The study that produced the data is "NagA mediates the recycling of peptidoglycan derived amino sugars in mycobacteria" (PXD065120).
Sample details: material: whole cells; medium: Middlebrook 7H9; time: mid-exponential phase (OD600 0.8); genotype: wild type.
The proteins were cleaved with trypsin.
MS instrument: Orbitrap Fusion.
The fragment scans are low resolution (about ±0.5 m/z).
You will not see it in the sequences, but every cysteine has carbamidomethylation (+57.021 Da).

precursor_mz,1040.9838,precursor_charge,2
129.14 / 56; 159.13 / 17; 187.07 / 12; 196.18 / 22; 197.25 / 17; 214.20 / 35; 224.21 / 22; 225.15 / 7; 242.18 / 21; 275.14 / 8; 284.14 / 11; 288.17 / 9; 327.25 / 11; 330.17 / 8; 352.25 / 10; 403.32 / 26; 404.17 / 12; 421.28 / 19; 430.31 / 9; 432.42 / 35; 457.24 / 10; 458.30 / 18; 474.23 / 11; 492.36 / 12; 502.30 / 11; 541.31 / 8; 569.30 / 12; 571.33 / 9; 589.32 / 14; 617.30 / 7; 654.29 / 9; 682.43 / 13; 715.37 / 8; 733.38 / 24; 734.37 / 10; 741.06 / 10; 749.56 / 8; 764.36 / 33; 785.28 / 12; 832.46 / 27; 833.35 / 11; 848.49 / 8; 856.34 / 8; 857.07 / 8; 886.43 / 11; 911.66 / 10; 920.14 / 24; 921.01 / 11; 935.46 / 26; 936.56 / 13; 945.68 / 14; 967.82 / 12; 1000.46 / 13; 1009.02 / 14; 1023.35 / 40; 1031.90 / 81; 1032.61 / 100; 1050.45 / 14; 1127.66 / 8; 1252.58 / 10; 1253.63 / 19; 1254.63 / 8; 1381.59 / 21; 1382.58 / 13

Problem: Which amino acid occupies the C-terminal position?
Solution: The residue is lysine (K).

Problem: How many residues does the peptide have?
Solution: Residue count: 20.

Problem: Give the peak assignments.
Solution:
mz,ion
284.14,y2
421.28,y3
492.36,y4
832.46,y8
945.68,y9
1032.61,y10
187.07,b2
288.17,b3
474.23,b5
589.32,b6
129.14,y1-H2O
403.32,y3-H2O
327.25,b4-H2O
571.33,b6-H2O
159.13,a2
1031.90,p-H2O++
833.35,y8 isotope

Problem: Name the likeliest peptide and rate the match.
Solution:
#1 SVTGEDVDM(ox)VSLGGPEAHHK - firm